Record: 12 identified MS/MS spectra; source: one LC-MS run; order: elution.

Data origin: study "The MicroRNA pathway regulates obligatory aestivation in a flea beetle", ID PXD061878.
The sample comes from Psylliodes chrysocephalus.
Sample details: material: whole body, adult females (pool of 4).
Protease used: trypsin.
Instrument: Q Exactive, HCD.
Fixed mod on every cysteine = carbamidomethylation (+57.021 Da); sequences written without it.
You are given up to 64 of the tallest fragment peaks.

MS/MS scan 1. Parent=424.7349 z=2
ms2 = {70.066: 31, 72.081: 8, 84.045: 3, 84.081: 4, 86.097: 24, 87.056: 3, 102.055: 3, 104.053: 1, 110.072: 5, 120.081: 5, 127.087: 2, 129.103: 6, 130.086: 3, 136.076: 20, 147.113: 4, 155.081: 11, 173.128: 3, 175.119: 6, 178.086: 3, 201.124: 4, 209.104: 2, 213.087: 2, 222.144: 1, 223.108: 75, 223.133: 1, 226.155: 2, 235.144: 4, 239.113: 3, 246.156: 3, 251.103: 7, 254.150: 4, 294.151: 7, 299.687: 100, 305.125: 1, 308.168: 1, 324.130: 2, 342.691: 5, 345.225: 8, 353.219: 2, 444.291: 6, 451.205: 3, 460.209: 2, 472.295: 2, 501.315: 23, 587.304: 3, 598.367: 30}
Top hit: SYPGVVAR - 99%
Mods: none
Formula: C38H61N11O11
Error: +0.1 ppm
Labelled peaks: 175.119: y1+; 246.156: y2+; 345.225: y3+; 444.291: y4+; 501.315: y5+; 598.367: y6+; 299.687: y6++; 251.103: b2+; 223.108: a2+; 127.087: int PG-CO; 155.081: int PG; 254.150: int PGV; 353.219: int PGVV; 70.066: imm. P; 72.081: imm. V; 136.076: imm. Y

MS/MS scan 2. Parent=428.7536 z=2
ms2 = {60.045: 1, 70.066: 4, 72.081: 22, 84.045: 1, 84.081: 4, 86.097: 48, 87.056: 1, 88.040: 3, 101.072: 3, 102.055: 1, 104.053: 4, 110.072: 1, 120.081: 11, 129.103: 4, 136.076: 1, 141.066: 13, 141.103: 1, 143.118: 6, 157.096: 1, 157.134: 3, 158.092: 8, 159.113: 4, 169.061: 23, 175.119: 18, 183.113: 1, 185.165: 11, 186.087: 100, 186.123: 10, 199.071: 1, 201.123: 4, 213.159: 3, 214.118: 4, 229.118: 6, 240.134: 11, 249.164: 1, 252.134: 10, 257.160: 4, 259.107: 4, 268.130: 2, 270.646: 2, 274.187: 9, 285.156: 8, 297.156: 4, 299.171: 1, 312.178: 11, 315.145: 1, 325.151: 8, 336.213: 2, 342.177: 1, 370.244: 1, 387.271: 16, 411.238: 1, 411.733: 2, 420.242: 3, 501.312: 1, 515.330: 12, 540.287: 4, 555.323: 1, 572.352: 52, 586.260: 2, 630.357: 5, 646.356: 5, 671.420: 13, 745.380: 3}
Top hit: ANVGQLVR - 99%
Mods: none
Formula: C36H65N13O11
Error: -0.0 ppm
Labelled peaks: 175.119: y1+; 274.187: y2+; 387.271: y3+; 515.330: y4+; 572.352: y5+; 671.420: y6+; 336.213: y6++; 186.087: b2+; 285.156: b3+; 342.177: b4+; 370.244: y3-NH3+; 555.323: y5-NH3+; 169.061: b2-NH3+; 268.130: b3-NH3+; 325.151: b4-NH3+; 158.092: a2+; 257.160: a3+; 420.242: precursor-NH3++; 129.103: int VG-CO; 157.096: int VG; 185.165: int LV-CO; 186.123: int NV-CO; 213.159: int LV; 214.118: int NV; 299.171: int GQL; 72.081: imm. V; 84.045: imm. Q-NH3; 86.097: imm. L/I; 87.056: imm. N; 101.072: imm. Q

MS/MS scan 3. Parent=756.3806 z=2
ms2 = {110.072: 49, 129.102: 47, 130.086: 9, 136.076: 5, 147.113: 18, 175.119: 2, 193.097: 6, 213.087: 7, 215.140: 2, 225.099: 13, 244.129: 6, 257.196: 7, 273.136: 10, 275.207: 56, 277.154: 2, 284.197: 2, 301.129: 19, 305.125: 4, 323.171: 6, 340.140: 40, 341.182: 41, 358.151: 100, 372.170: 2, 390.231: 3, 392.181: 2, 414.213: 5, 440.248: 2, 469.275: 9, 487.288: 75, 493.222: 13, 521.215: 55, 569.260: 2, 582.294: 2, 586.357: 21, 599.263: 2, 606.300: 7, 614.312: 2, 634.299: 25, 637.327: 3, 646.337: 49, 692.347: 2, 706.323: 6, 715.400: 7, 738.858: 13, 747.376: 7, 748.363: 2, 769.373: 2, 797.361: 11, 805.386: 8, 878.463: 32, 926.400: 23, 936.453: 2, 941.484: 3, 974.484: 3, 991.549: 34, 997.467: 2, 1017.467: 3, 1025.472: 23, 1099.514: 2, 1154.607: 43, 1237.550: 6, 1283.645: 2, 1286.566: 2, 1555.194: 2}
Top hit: GYHYIYEVPDKK - 99%
Mods: none
Formula: C72H102N16O20
Error: +0.7 ppm
Labelled peaks: 147.113: y1+; 275.207: y2+; 390.231: y3+; 487.288: y4+; 586.357: y5+; 715.400: y6+; 878.463: y7+; 991.549: y8+; 1154.607: y9+; 646.337: y10++; 358.151: b3+; 521.215: b4+; 634.299: b5+; 797.361: b6+; 926.400: b7+; 1025.472: b8+; 1237.550: b10+; 129.102: y1-H2O+; 130.086: y1-NH3+; 257.196: y2-H2O+; 469.275: y4-H2O+; 637.327: y10-H2O++; 340.140: b3-H2O+; 193.097: a2+; 493.222: a4+; 606.300: a5+; 747.376: precursor-H2O++; 213.087: int PD; 244.129: int DK; 273.136: int YH-CO; 277.154: int YI; 301.129: int YH; 341.182: int PDK; 392.181: int YEV; 414.213: int HYI; 440.248: int VPDK; 569.260: int YIYE; 110.072: imm. H; 136.076: imm. Y

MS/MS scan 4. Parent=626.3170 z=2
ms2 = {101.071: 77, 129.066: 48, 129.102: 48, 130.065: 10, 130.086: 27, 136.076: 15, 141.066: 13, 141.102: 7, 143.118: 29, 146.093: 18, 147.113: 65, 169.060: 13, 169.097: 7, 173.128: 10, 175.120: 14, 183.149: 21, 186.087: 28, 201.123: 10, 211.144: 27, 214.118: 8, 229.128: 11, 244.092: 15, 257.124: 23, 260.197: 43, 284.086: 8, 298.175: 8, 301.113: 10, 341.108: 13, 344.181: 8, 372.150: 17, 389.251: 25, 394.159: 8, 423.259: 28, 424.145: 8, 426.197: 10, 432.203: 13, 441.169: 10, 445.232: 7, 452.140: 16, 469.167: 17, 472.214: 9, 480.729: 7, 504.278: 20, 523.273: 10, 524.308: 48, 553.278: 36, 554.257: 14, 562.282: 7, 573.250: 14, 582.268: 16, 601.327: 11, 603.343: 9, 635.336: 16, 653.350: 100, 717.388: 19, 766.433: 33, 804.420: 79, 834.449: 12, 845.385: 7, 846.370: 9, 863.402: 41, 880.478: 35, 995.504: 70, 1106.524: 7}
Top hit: AGQDNIETYLK - 99%
Mods: none
Formula: C54H86N14O20
Error: +4.1 ppm
Labelled peaks: 147.113: y1+; 260.197: y2+; 423.259: y3+; 524.308: y4+; 653.350: y5+; 766.433: y6+; 880.478: y7+; 995.504: y8+; 562.282: y9++; 129.066: b2+; 257.124: b3+; 372.150: b4+; 129.102: y1-H2O+; 130.086: y1-NH3+; 635.336: y5-H2O+; 553.278: y9-H2O++; 469.167: b5-NH3+; 101.071: a2+; 229.128: a3+; 186.087: int GQ; 244.092: int QD; 301.113: int GQD; 344.181: int IET; 394.159: int ETY; 136.076: imm. Y

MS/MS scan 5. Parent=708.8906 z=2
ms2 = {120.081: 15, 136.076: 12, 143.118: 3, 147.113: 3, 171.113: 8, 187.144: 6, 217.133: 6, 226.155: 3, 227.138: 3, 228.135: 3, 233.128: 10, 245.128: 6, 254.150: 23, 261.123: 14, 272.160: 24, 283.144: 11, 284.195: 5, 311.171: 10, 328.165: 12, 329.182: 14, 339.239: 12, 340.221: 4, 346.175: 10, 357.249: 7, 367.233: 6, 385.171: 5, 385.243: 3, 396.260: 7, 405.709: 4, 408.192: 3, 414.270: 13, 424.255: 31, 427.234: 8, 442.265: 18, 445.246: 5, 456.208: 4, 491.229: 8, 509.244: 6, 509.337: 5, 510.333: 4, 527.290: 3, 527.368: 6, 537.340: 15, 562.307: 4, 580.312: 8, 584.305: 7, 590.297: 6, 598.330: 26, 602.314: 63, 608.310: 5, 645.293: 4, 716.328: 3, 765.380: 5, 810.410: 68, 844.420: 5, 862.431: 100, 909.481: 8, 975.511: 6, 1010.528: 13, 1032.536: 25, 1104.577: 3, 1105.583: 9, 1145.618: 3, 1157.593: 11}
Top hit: IGTIGIPYPGTEAK - 99%
Mods: none
Formula: C65H105N15O20
Error: +0.4 ppm
Labelled peaks: 147.113: y1+; 602.314: y6+; 765.380: y7+; 862.431: y8+; 975.511: y9+; 1032.536: y10+; 1145.618: y11+; 171.113: b2+; 272.160: b3+; 385.243: b4+; 442.265: b5+; 329.182: y3-H2O+; 584.305: y6-H2O+; 844.420: y8-H2O+; 254.150: b3-H2O+; 367.233: b4-H2O+; 424.255: b5-H2O+; 537.340: b6-H2O+; 143.118: a2+; 357.249: a4+; 414.270: a5+; 284.195: int IGI; 385.171: int PGTE; 456.208: int PGTEA; 136.076: imm. Y
Likely also present: YPFTVPDAPSAPR (2+, m/z 709.36): 261.123: b2+; 408.192: b3+; 527.290: y5+; 598.330: y6+; 608.310: b5+; 810.410: y8+; 909.481: y9+; 1010.528: y10+; 1157.593: y11+

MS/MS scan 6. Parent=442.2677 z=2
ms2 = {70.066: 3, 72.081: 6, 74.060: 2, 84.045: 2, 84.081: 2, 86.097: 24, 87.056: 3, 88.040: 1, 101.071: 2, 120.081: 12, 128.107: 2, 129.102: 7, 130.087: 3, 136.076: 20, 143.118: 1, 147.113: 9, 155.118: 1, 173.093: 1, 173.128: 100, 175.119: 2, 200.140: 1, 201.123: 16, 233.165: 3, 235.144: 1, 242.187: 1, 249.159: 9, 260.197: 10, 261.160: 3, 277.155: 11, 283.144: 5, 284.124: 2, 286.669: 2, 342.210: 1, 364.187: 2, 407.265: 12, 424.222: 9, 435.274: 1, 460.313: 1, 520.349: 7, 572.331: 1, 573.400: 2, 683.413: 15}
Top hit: SLYIFLK - 99%
Mods: none
Formula: C45H70N8O10
Error: -0.7 ppm
Labelled peaks: 147.113: y1+; 260.197: y2+; 407.265: y3+; 520.349: y4+; 683.413: y5+; 342.210: y5++; 201.123: b2+; 364.187: b3+; 129.102: y1-H2O+; 130.087: y1-NH3+; 242.187: y2-H2O+; 173.128: a2+; 233.165: int IF-CO; 249.159: int LY-CO; 261.160: int IF; 277.155: int LY; 424.222: int YIF; 84.081: imm. K-NH3; 86.097: imm. L/I; 120.081: imm. F; 136.076: imm. Y

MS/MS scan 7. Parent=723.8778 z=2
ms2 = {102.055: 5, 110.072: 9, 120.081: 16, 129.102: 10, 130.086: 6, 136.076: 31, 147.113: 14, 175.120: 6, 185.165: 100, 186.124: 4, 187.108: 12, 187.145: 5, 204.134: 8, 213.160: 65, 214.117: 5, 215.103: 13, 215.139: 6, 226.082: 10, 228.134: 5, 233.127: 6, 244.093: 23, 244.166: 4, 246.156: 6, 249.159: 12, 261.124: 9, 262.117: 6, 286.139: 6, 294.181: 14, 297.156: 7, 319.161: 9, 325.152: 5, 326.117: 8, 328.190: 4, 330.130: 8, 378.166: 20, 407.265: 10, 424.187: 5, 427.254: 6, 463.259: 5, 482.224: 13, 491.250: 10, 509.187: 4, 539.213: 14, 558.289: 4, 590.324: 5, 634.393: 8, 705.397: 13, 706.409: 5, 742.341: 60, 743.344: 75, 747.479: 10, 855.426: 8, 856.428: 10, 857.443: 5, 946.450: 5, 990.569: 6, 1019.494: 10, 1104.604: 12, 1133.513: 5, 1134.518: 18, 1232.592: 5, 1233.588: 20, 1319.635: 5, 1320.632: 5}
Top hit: ENVNNEINILFK - 90%
Mods: none
Formula: C64H103N17O21
Error: -7.2 ppm
Labelled peaks: 147.113: y1+; 294.181: y2+; 407.265: y3+; 634.393: y5+; 747.479: y6+; 990.569: y8+; 1104.604: y9+; 244.093: b2+; 129.102: y1-H2O+; 130.086: y1-NH3+; 226.082: b2-H2O+; 325.152: b3-H2O+; 102.055: a1+; 120.081: imm. F

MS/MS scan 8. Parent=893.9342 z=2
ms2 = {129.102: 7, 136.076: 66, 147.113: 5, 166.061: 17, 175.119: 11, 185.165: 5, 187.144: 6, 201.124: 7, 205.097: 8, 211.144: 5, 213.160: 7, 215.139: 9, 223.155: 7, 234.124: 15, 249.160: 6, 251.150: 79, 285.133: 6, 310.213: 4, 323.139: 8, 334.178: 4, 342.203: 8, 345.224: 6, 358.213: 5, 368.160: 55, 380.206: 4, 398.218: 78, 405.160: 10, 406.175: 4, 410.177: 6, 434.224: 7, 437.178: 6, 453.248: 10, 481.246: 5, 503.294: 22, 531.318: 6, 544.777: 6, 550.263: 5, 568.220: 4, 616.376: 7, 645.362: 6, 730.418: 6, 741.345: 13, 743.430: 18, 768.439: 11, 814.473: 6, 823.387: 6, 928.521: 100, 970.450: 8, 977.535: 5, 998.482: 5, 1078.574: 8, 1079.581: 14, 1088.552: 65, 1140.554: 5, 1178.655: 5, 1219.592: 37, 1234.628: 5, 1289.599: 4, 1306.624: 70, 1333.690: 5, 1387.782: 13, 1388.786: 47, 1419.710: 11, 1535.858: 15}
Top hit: FGYLSMCPTNIGTGIR - 99%
Mods: only the fixed ones
Formula: C78H123N21O23S2
Error: -0.2 ppm
Labelled peaks: 175.119: y1+; 345.224: y3+; 503.294: y5+; 616.376: y6+; 730.418: y7+; 928.521: y9+; 1088.552: y10+; 544.777: y10++; 1219.592: y11+; 1306.624: y12+; 1419.710: y13+; 205.097: b2+; 368.160: b3+; 481.246: b4+; 1289.599: y12-NH3+; 550.263: b5-H2O+; 453.248: a4+; 201.124: int LS; 334.178: int GYL; 136.076: imm. Y
Likely also present: IHFPLVTYAPVISAEK (2+, m/z 893.00): 147.113: y1+; 251.150: b2+; 398.218: b3+; 434.224: y4+; 743.430: y7+; 977.535: y9+; 1078.574: y10+; 1387.782: y13+

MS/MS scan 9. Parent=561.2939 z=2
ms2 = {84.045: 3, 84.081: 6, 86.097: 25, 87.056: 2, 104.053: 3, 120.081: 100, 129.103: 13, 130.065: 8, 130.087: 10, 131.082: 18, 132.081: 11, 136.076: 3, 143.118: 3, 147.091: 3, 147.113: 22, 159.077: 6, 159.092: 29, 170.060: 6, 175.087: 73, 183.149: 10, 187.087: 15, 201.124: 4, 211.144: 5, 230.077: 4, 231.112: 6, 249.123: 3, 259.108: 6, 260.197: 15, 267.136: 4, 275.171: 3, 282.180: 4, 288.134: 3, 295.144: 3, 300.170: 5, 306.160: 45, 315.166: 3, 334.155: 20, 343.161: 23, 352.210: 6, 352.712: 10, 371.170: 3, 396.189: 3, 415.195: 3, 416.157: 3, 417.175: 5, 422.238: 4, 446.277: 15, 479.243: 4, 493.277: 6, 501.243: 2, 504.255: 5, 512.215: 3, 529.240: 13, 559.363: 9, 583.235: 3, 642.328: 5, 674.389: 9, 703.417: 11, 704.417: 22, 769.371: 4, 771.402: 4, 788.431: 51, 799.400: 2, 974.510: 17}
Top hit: FWNDLWLK - 99%
Mods: none
Formula: C57H76N12O12
Error: +2.4 ppm
Labelled peaks: 147.113: y1+; 260.197: y2+; 446.277: y3+; 559.363: y4+; 674.389: y5+; 788.431: y6+; 974.510: y7+; 334.155: b2+; 129.103: y1-H2O+; 130.087: y1-NH3+; 771.402: y6-NH3+; 479.243: y7-NH3++; 306.160: a2+; 230.077: int ND; 300.170: int LW; 343.161: int NDL; 415.195: int DLW; 416.157: int WND; 529.240: int WNDL; 84.081: imm. K-NH3; 86.097: imm. L/I; 87.056: imm. N; 120.081: imm. F; 159.092: imm. W

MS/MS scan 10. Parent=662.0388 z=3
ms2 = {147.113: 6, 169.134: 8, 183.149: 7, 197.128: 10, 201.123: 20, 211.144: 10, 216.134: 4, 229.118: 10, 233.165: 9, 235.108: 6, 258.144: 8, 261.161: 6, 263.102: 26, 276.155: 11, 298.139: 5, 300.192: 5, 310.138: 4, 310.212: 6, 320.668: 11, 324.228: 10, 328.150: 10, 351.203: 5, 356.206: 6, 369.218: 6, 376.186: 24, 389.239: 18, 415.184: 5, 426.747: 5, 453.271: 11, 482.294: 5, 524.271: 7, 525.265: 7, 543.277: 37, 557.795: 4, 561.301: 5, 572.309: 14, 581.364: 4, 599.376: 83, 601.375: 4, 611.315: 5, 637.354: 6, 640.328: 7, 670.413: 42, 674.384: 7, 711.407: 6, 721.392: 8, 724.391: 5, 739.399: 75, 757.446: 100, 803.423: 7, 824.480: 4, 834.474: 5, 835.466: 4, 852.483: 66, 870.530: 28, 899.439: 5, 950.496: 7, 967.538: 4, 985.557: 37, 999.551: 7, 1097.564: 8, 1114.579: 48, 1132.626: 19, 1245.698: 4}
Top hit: KSPTEPVLFDLSAPLLEK - 99%
Mods: none
Formula: C92H150N20O28
Error: +0.9 ppm
Labelled peaks: 147.113: y1+; 276.155: y2+; 389.239: y3+; 599.376: y5+; 300.192: y5++; 670.413: y6+; 757.446: y7+; 870.530: y8+; 985.557: y9+; 1132.626: y10+; 1245.698: y11+; 216.134: b2+; 543.277: b5+; 640.328: b6+; 320.668: b6++; 739.399: b7+; 852.483: b8+; 426.747: b8++; 999.551: b9+; 1114.579: b10+; 557.795: b10++; 258.144: y2-H2O+; 581.364: y5-H2O+; 967.538: y9-H2O+; 525.265: b5-H2O+; 721.392: b7-H2O+; 834.474: b8-H2O+; 711.407: a7+; 169.134: int PV-CO; 183.149: int PL-CO; 197.128: int PV; 201.123: int LS; 211.144: int PL; 229.118: int DL; 233.165: int LF-CO; 235.108: int FD-CO; 261.161: int LF; 263.102: int FD; 310.138: int PTE-H2O; 310.212: int PVL; 324.228: int PLL; 328.150: int PTE; 376.186: int LFD; 415.184: int SPTE; 453.271: int PLLE; 524.271: int PTEPV; 572.309: int PVLFD; 637.354: int PTEPVL

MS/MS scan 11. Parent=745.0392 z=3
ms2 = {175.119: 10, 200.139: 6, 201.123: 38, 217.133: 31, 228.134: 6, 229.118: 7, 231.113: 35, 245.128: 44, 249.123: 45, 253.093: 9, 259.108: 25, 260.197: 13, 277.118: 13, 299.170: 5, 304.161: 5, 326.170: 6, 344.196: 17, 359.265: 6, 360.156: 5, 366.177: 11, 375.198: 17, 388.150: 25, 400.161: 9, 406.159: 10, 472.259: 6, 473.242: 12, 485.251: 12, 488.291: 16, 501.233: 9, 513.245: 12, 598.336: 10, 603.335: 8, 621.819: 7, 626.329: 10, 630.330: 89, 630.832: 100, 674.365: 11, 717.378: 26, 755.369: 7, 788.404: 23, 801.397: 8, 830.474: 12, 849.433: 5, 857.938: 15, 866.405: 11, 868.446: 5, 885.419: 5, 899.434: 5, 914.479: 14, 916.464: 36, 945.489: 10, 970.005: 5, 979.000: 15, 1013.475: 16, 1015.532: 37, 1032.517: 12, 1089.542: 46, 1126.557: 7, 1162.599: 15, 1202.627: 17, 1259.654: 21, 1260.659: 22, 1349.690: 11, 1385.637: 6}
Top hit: EFEIIDHFIGSDLNDEVLK - 99%
Mods: none
Formula: C101H153N23O34
Error: +0.3 ppm
Labelled peaks: 260.197: y2+; 359.265: y3+; 603.335: y5+; 717.378: y6+; 945.489: y8+; 1032.517: y9+; 1089.542: y10+; 1202.627: y11+; 1349.690: y12+; 801.397: y14++; 857.938: y15++; 914.479: y16++; 979.000: y17++; 277.118: b2+; 406.159: b3+; 259.108: b2-H2O+; 388.150: b3-H2O+; 501.233: b4-H2O+; 866.405: b7-H2O+; 1013.475: b8-H2O+; 1126.557: b9-H2O+; 1385.637: b12-H2O+; 249.123: a2+; 366.177: int IDH; 400.161: int DHF; 513.245: int IDHF
Likely also present: DIPFVQNWIAER (2+, m/z 744.39): 175.119: y1+; 229.118: b2+; 304.161: y2+; 326.170: b3+; 375.198: y3+; 473.242: b4+; 674.365: y5+; 788.404: y6+; 916.464: y7+; 1015.532: y8+; 1162.599: y9+; 1259.654: y10+

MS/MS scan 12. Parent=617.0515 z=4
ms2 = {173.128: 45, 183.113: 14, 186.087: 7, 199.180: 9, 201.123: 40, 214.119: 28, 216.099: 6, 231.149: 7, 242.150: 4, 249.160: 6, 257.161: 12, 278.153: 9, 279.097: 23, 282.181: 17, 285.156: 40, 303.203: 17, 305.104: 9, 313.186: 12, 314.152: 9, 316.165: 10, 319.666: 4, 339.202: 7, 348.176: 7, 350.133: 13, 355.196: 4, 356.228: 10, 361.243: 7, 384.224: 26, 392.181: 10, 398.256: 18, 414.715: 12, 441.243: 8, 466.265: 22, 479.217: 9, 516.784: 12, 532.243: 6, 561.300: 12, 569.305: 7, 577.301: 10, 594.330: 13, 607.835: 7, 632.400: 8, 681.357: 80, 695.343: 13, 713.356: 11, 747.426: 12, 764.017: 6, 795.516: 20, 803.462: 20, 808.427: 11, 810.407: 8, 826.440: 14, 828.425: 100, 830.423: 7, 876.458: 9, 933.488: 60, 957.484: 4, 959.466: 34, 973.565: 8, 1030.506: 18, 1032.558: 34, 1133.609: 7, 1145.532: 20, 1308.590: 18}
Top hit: AAAAVGQSGLMSLYDAMFSQYGVK - 99%
Mods: none
Formula: C109H169N27O34S2
Error: +0.1 ppm
Labelled peaks: 303.203: y3+; 466.265: y4+; 594.330: y5+; 681.357: y6+; 828.425: y7+; 414.715: y7++; 959.466: y8+; 1030.506: y9+; 1145.532: y10+; 1308.590: y11+; 214.119: b3+; 285.156: b4+; 384.224: b5+; 441.243: b6+; 569.305: b7+; 713.356: b9+; 826.440: b10+; 957.484: b11+; 577.301: y5-NH3+; 810.407: y7-H2O+; 695.343: b9-H2O+; 808.427: b10-H2O+; 257.161: a4+; 356.228: a5+; 173.128: int SL-CO; 183.113: int SL-H2O; 186.087: int GQ; 201.123: int SL; 216.099: int QS; 242.150: int AAV; 279.097: int YD; 313.186: int AAAV; 350.133: int YDA; 392.181: int LYD; 479.217: int SLYD